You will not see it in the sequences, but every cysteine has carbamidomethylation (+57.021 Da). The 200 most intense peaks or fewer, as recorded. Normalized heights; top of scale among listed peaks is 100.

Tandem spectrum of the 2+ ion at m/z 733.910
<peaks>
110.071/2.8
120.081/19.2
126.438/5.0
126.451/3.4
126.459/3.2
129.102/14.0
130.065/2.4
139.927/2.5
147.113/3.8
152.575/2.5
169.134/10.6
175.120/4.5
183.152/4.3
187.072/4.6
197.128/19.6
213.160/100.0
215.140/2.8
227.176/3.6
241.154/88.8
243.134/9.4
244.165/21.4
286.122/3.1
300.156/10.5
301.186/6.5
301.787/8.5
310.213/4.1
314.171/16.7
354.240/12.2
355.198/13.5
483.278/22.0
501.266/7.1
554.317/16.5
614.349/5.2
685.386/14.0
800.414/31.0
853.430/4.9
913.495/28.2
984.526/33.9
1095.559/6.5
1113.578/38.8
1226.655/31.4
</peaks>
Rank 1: [Delta:H(2)C(2)]-TLLEAIDAIEQPK
Estimated confidence: 85%
Modified residues: an acetaldehyde adduct on the N-terminus; Share of listed intensity explained: 83%; Cleavages seen: 10 of 12; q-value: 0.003; Source protein: Elongation factor 1-alpha (TEF, Q09069); Residues: 226-238; Observed mass: 1465.805 Da; Order taken from the database: T1-L2, E10-Q11
Ions assigned: 129.102 -> y1-H2O | 147.113 -> y1 | 187.072 -> int DA | 213.160 -> a2 | 215.140 -> int LE-CO | 227.176 -> int LL | 241.154 -> b2 | 243.134 -> int LE | 244.165 -> y2 | 300.156 -> int AID | 314.171 -> int LEA | 354.240 -> b3 | 355.198 -> y3-NH3 | 483.278 -> b4 | 501.266 -> y4 | 554.317 -> b5 | 614.349 -> y5 | 685.386 -> y6 | 800.414 -> y7 | 913.495 -> y8 | 984.526 -> y9 | 1095.559 -> y10-H2O | 1113.578 -> y10 | 1226.655 -> y11

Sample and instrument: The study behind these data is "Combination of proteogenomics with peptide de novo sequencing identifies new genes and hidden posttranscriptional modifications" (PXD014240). The analysed material came from Sordaria macrospora. Sample conditions: strain: R19027 (wild type); genotype: wild type; genome: PRJNA391581; material: mycelium; time: 7 days; medium: BMM liquid medium; method: trypsin digestion, pH 8. Proteolytic enzyme: trypsin.